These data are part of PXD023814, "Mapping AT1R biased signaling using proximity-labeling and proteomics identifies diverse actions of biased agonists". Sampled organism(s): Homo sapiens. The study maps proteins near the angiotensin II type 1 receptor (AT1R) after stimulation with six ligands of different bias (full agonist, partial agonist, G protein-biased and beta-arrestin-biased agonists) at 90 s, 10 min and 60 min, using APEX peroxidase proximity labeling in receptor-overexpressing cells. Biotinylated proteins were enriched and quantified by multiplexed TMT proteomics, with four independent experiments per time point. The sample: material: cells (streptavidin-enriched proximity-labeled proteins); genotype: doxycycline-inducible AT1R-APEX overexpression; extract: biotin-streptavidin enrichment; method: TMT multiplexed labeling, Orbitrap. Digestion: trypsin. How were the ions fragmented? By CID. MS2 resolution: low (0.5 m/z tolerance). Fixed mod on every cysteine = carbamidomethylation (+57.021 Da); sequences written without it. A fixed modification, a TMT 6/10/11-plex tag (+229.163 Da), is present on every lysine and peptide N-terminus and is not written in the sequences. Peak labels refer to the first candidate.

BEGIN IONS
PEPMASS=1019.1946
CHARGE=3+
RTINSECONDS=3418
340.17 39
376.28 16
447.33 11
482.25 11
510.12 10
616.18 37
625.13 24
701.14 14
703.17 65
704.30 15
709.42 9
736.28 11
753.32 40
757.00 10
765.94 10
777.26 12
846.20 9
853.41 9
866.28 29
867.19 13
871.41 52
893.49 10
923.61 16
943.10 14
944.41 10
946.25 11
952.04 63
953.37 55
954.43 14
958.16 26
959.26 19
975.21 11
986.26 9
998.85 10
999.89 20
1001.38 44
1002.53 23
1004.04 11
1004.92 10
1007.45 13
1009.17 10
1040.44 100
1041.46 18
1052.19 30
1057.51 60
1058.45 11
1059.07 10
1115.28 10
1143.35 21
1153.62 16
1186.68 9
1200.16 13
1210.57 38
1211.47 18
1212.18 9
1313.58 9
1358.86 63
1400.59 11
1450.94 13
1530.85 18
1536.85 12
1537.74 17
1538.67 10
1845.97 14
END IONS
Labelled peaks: y3 340.17 | y5 510.12 | b4 616.18 | y6 625.13 | b5 703.17 | b5 isotope 704.30 | b13 2+ 709.42 | y7-NH3 736.28 | y7 753.32 | b14-H2O 2+ 757.00 | b14 2+ 765.94 | b7-H2O 853.41 | y8 866.28 | y8 isotope 867.19 | b7 871.41 | b17 2+ 923.61 | b18-H2O 2+ 943.10 | b18 2+ 952.04 | y9 953.37 | y9 isotope 954.43 | y10 1040.44 | y10 isotope 1041.46 | b20 2+ 1052.19 | b9 1057.51 | b9 isotope 1058.45 | y11 1153.62 | y12 1210.57 | y12 isotope 1211.47 | b26 2+ 1358.86 | b28 2+ 1450.94 | b14 1530.85 | b17 1845.97
Likeliest peptide: EGSLSPASVGSDTLSDLGISSLQDGLALH
P(correct): 0.99
Monoisotopic mass: 3054.5560 Da; Error: +2.0 ppm; Matched intensity: 68%; Bonds covered: 16 of 28; Source protein: Acetyl-CoA carboxylase 1 (ACACA, Q13085); Position in protein: 46-74; Precursor neutral mass: 3054.562 Da; Cleavage: one end was not made by the enzyme